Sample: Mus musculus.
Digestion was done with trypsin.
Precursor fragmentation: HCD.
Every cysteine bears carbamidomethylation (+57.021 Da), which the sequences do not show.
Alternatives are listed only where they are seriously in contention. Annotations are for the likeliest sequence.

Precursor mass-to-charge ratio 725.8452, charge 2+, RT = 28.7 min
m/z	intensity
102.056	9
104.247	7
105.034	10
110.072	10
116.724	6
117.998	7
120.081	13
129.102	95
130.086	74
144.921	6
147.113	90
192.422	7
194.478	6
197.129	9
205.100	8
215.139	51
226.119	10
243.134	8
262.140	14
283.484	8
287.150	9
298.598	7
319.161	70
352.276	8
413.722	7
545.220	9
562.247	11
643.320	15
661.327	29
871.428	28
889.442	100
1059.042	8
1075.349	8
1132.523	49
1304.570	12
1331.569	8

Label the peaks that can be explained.
102.056	a1+
120.081	F immonium
129.102	y1-H2O+
130.086	y1-NH3+
147.113	y1+
215.139	a2+
243.134	b2+
262.140	y2+
319.161	y3+
545.220	y5-NH3+
562.247	y5+
643.320	b5-H2O+
661.327	b5+
871.428	b7-H2O+
889.442	b7+
1132.523	b9+
1304.570	b11+

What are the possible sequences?
EIFRDLDQDGDK - 0.99